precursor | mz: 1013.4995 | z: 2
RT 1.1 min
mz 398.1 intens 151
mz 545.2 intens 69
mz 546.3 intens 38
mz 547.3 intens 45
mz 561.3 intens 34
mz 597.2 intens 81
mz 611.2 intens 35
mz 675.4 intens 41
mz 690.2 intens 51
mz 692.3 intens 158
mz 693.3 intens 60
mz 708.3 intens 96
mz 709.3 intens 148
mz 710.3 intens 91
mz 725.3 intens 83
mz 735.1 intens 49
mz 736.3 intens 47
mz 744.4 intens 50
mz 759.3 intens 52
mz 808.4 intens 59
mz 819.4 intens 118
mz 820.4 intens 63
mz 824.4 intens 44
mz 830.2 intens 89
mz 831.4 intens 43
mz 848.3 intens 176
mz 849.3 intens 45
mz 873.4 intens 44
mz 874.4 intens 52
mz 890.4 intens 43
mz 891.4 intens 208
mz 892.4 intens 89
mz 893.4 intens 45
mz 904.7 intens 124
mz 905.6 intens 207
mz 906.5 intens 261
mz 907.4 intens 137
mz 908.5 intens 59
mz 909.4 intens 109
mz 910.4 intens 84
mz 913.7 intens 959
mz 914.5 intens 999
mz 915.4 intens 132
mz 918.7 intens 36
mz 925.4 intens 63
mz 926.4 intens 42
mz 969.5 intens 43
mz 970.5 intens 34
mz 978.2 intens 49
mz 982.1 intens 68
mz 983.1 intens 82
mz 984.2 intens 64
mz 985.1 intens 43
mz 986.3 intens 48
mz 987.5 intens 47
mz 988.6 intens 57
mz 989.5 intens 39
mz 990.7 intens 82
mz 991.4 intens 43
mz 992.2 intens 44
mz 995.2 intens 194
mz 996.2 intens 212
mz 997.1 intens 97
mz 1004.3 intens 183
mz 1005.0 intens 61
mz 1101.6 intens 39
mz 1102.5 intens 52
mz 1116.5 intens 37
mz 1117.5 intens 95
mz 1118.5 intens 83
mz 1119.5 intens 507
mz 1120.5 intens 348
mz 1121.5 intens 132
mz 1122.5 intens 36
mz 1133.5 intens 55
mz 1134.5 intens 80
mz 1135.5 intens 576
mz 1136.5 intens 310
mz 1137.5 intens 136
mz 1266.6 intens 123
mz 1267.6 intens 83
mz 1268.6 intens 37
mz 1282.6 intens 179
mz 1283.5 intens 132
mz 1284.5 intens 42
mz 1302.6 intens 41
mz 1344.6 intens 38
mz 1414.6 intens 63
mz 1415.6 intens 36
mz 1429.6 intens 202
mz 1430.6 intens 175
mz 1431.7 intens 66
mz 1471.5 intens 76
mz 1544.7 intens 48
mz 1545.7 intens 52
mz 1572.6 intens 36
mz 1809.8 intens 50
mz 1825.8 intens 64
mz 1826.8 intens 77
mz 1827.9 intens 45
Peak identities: no ion series assigned
Top hit: unidentified

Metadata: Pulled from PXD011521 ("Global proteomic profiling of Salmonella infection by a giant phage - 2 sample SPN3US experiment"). Proteins were cut into peptides with trypsin. Instrument of acquisition: LTQ Orbitrap Velos. Expect fragment mass errors of up to 0.5 m/z.